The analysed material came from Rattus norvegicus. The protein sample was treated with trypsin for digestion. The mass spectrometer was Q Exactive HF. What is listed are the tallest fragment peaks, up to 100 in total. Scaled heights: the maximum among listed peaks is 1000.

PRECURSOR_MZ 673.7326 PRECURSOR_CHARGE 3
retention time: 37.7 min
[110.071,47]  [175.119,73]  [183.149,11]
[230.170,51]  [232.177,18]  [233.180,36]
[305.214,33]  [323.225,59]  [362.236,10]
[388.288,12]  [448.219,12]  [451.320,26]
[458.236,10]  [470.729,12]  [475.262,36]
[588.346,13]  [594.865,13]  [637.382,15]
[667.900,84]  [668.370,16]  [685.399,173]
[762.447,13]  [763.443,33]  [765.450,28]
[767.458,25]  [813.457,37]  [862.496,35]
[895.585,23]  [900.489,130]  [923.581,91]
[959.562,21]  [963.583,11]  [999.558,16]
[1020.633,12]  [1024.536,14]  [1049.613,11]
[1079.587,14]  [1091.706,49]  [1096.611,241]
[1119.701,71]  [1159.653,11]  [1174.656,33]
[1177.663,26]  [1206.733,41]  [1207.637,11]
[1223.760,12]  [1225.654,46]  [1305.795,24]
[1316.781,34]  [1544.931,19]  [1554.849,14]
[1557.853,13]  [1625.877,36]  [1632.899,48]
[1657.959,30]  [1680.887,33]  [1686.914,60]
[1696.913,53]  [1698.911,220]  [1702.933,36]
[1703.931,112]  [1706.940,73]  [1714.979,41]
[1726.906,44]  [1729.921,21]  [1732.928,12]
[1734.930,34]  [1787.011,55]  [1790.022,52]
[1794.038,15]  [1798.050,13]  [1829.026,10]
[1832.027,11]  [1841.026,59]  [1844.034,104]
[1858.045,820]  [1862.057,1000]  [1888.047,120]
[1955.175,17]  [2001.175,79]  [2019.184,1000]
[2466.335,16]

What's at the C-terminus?
Arginine, written R.

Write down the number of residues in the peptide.
It has 14 residues.

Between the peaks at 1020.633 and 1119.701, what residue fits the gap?
The gap amounts to 99.068; the matching residue is valine (V) at residue mass 99.068.

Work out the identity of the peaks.
y1 +R 175.119, y5 475.262, y6 +I 588.346, y7 +P 685.399, y8 +Q 813.457, y9 +S 900.489, y10 +V 999.558, y11 +P 1096.611, y12 +E 1225.654, y13 +K(+304.21) 1657.959, b1 +(+304.21)-G 362.236, b3 +K(+304.21)E 923.581, b4 +P 1020.633, b5 +V 1119.701, b6 +S 1206.733, b7++ +Q 667.900, b9 +PI 1544.931, y5-NH3 458.236, y7-NH3 668.370, y11-NH3 1079.587, y12-H2O 1207.637, b6-H2O++ 594.865, b7-H2O 1316.781, a3 895.585, a5 1091.706, parent 2019.184, tag ion 305.214

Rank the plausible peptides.
(+304.21)-GK(+304.21)EPVSQPIGGSVR
Match confidence: 0.99

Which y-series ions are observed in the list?
y1, y5, y6, y7, y8, y9, y10, y11, y12 and y13.

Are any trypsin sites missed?
1, namely after K2.